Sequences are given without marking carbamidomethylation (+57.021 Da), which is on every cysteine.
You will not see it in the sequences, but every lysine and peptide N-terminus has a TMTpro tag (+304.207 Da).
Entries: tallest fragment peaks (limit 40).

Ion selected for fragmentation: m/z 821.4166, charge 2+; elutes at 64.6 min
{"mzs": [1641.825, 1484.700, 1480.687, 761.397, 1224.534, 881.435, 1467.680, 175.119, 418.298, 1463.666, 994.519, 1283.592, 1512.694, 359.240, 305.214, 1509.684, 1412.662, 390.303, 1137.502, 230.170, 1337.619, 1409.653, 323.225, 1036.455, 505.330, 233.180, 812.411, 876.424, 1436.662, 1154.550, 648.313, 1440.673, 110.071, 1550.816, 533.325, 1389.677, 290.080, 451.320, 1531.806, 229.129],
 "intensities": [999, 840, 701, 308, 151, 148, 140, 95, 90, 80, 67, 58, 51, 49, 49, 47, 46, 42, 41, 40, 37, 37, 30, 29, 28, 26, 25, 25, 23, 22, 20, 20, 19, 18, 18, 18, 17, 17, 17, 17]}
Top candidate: LSTCDLCEIAR, 99%
Calculated monoisotopic mass: 1640.8187 Da | Share of listed intensity explained: 50% | Cleavages seen: 9 of 10 | From protein: AMP deaminase 3 (Ampd3, O09178) | Protein positions: 686-696
What each peak is:
y1	175.119
y3	359.240
y5	648.313
y6	761.397
y7	876.424
y8	1036.455
y9	1137.502
y10	1224.534
b1	418.298
b2	505.330
b5	881.435
b6	994.519
b7	1154.550
b8	1283.592
y2-NH3	229.129
a1	390.303
precursor-H2O++	812.411
precursor	1641.825
cleaved tag	305.214

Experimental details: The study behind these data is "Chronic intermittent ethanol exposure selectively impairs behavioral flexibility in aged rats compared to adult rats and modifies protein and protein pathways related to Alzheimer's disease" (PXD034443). Sample: Rattus norvegicus. Recorded for this sample: material: hippocampus; time: aged (70 weeks old at start); tmt mix: ethanol gavage and water gavage rats; fraction: 22. Digestion enzyme: trypsin. The mass spectrometer used for acquisition was Q Exactive HF.